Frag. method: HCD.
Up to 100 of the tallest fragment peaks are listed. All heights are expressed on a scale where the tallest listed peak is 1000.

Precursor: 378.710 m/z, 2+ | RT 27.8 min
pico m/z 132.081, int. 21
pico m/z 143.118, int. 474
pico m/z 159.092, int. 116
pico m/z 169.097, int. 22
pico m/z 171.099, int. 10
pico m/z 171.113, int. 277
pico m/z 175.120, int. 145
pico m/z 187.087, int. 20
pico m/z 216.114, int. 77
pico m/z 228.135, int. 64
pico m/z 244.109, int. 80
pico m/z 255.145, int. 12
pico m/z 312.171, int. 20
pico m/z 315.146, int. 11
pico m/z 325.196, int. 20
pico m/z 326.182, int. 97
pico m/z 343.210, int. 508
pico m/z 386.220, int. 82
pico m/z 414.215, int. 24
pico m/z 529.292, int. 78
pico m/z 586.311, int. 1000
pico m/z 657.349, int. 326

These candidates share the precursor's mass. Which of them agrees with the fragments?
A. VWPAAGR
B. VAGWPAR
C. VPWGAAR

Answer: B, VAGWPAR. Matched fragment ions of the b and y series: 2 for A, 8 for B and 2 for C.

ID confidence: 0.90
Fragment ions: 175.120: y1, 343.210: y3, 529.292: y4, 586.311: y5, 657.349: y6, 171.113: b2, 228.135: b3, 414.215: b4, 325.196: y3-18, 326.182: y3-17, 143.118: a2, 386.220: a4, 169.097: PA internal, 216.114: GW-28 internal, 244.109: GW internal, 315.146: AGW internal, 159.092: imm. W